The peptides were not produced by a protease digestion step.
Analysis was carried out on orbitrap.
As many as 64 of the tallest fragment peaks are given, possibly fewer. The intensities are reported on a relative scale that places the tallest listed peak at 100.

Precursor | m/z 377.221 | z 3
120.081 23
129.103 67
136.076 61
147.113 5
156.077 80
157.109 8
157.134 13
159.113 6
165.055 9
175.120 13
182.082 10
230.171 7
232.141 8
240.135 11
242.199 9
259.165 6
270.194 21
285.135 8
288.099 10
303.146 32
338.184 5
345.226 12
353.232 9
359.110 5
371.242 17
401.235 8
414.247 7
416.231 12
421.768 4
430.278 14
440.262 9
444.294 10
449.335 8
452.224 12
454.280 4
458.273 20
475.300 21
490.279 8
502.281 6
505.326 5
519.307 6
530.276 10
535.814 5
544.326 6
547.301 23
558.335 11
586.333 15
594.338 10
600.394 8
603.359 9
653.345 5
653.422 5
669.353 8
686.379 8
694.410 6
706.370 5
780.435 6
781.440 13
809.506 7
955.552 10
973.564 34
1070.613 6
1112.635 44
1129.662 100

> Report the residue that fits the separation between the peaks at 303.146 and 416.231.
Gap of 113.085 observed, consistent with residue mass 113.084 for leucine or isoleucine (L/I).

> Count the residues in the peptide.
9 amino acid residues.

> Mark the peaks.
y(1) +H at 156.077, y(2) +F at 303.146, y(3) +L at 416.231, y(4) +K at 544.326, b(2) +RL at 270.194, b(3) +T at 371.242, b(4) +S at 458.273, b(5) +Q at 586.333, y(2)-H2O at 285.135, b(3)-H2O at 353.232, b(4)-H2O at 440.262, b(7)-H2O at 809.506, a(2) at 242.199, a(4) at 430.278, a(5) at 558.335, Imm-F at 120.081

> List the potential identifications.
RLTSQKLFH
Reliability: very high

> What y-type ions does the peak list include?
y1, y2, y3 and y4.

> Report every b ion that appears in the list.
b2, b3, b4 and b5.